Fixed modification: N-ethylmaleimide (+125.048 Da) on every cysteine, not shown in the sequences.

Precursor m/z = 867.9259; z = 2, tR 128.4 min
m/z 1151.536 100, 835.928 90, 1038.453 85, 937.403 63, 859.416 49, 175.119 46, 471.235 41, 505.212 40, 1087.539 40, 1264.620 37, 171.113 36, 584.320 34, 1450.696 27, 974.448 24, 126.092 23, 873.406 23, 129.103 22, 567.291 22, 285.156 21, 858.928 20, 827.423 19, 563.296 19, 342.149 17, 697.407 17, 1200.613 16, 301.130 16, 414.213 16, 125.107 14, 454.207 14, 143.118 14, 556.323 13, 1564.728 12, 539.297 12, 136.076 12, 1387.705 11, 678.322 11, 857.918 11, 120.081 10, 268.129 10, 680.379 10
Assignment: [+42.0106]-KNWILTGSDDM[+15.9949]QIR
How sure: 90%
Elemental formula: C74H119N21O25S; Precursor mass error: -2.0 ppm; Bond coverage: 9 of 13; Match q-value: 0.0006; Protein: Coatomer subunit beta' (beta'COP, O62621); Precursor neutral mass: 1733.837 Da
Fragment matches: 143.118 -> a1, 171.113 -> b1, 175.119 -> y1, 268.129 -> b2-NH3, 285.156 -> b2, 301.130 -> int(NW), 414.213 -> int(NWI), 454.207 -> b3-NH3, 471.235 -> b3, 556.323 -> a4, 563.296 -> y4, 567.291 -> b4-NH3, 584.320 -> b4, 678.322 -> y5, 680.379 -> b5-NH3, 697.407 -> b5, 835.928 -> prec-CH4SO^2, 858.928 -> prec-H2O^2, 859.416 -> prec-NH3^2, 873.406 -> y8-CH4SO, 937.403 -> y8, 974.448 -> y9-CH4SO, 1038.453 -> y9, 1087.539 -> y10-CH4SO, 1151.536 -> y10, 1264.620 -> y11, 1450.696 -> y12, 1564.728 -> y13

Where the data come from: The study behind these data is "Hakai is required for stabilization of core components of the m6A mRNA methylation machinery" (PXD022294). The sample material stems from Drosophila melanogaster. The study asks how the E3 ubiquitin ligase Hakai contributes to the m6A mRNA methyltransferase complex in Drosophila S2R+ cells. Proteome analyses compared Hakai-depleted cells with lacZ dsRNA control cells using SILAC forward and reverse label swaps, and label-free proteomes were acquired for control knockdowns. Sample details: strain: S2R+; material: cells; genotype: control knockdown (lacZ dsRNA). The digest was prepared with trypsin. Fragmentation: HCD; instrument: Q Exactive Plus.